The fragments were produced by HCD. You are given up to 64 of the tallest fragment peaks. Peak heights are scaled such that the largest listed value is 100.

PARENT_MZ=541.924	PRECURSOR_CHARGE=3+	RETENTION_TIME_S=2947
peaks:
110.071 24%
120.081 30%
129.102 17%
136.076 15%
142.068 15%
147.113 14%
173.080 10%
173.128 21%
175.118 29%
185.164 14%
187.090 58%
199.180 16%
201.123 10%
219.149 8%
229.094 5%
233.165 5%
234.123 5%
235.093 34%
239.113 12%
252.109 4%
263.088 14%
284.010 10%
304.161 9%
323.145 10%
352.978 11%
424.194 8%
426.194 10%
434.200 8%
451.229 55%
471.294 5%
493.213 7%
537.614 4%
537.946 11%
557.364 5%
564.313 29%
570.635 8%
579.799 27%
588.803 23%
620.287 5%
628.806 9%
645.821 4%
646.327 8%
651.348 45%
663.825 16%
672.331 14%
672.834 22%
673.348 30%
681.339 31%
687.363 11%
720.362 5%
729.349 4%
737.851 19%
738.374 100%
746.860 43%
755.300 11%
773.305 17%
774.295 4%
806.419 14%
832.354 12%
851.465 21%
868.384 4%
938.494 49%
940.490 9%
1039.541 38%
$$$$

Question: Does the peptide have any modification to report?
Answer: None.

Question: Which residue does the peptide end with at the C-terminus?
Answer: R, arginine.

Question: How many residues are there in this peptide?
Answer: 14 residues.

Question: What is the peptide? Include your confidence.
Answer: MMANHTSISSLFER
Confidence: almost certain

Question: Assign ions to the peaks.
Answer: 110.071 immonium H, 120.081 immonium F, 173.128 int SI-CO, 175.118 y1, 201.123 int SI, 235.093 a2, 239.113 int HT, 252.109 int NH, 263.088 b2, 304.161 y2, 323.145 int ANH, 424.194 int ANHT, 434.200 y3-NH3, 451.229 y3, 564.313 y4, 579.799 y10-H2O 2+, 588.803 y10 2+, 645.821 y11 2+, 651.348 y5, 672.331 y12-H2O 2+, 672.834 y12-NH3 2+, 681.339 y12 2+, 720.362 y6-H2O, 737.851 y13-H2O 2+, 738.374 y6, 746.860 y13 2+, 755.300 b7-H2O, 773.305 b7, 851.465 y7, 868.384 b8-H2O, 938.494 y8, 1039.541 y9

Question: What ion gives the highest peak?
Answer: The ion y6 gives the peak at m/z 738.374; it corresponds to the last 6 residues (SSLFER), charge 1+.

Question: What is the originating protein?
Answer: Tubulin gamma-1 chain (TUBG1, P23258), residues 377 to 390.

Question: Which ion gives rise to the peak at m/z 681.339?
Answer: m/z 681.339 is due to y12 2+, that is, the last 12 residues (ANHTSISSLFER), charge 2+.